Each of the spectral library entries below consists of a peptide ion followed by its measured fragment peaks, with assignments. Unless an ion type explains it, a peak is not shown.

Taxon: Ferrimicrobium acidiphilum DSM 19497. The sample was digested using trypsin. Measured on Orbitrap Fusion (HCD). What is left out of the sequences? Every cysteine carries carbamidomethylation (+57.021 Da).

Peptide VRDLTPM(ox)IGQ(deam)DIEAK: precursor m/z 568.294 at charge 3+
147.11 5 y1
218.15 15 y2
245.10 17 internal-PM(ox)
329.18 6 y3-18
332.69 25 b6-18^2
341.70 16 b6^2
347.19 5 y3
406.21 30 b7-18^2
415.21 13 b7^2
460.28 12 y4
484.29 11 b4
546.96 31 parent-64^3
547.30 38 parent-64^3 13C
557.34 8 a5
559.78 59 y10^2
575.31 16 y5
585.34 82 b5
704.35 16 y6
761.37 100 y7
811.41 9 b7-18
829.43 40 b7
857.42 8 y8-17
874.46 57 y8
1021.49 11 y9
Probability correct: 0.98